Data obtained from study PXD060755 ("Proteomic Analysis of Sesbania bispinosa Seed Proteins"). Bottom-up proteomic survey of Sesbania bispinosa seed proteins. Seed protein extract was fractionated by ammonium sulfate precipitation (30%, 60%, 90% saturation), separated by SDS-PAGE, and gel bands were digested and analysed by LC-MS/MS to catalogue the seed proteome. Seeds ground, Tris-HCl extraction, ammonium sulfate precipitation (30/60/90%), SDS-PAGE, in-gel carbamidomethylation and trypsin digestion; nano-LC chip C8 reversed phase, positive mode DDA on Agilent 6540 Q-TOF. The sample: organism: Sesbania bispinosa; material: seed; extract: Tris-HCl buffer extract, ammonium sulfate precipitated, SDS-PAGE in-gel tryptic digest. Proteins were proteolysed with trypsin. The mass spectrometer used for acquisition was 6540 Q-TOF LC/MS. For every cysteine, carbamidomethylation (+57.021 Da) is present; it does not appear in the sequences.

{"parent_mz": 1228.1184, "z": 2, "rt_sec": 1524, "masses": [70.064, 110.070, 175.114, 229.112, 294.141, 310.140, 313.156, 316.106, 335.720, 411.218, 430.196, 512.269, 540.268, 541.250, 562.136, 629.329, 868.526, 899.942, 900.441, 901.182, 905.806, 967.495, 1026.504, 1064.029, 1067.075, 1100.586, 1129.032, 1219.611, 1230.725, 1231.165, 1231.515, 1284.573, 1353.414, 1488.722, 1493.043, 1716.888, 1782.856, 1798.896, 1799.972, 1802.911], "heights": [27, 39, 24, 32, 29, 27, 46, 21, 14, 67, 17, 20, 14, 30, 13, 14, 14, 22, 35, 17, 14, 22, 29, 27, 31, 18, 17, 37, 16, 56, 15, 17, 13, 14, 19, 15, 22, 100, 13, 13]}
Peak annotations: y1 +R at 175.114, y10 at 1100.586, y13 +SWD at 1488.722, y16 +PNV at 1798.896, y16²⁺ at 899.942, b9 at 967.495, b4-H2O at 411.218, imm(P) at 70.064, y16²⁺ isotope at 900.441
Ranking:
  ETVVEVPNVSWDDIGGLENVKR (60%)